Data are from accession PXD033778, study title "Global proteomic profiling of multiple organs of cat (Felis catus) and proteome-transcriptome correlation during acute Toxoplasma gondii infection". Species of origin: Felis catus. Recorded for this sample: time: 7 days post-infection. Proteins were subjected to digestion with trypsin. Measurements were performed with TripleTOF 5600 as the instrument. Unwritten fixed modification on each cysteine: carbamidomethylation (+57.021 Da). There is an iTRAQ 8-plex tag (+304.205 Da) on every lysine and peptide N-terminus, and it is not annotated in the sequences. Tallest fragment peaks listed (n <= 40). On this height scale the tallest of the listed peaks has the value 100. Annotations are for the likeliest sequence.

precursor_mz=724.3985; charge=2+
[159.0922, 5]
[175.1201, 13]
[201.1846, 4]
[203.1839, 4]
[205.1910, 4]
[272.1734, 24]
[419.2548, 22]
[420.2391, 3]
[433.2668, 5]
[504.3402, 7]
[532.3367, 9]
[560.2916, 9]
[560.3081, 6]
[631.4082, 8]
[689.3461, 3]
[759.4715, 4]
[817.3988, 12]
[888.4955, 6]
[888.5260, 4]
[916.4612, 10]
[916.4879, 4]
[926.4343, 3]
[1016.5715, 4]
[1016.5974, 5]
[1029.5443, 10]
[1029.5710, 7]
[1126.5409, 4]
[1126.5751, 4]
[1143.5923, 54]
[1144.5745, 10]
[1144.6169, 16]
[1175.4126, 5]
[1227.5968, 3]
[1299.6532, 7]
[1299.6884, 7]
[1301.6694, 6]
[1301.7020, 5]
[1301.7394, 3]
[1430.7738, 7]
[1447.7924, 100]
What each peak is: precursor 1447.7924; b1 419.2548; y1 175.1201; y6 817.3988; y7 916.4612; y8 1029.5443; y4 560.2916; b2 532.3367; b3 631.4082; a2 504.3402; b5 888.4955; Imm-W 159.0922; b4 759.4715; y5 689.3461
Interpretation: NLVQEWQAR - firm, 99%
Modified residues: only the fixed ones; Calculated monoisotopic mass: 1446.7886 Da; Precursor mass error: -4.3 ppm; Matched intensity: 51%; Bond coverage: 6 of 8; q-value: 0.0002; Protein match: Alkaline phosphatase (ALPI, A0ABI7ZB19); Protein's organism: Felis catus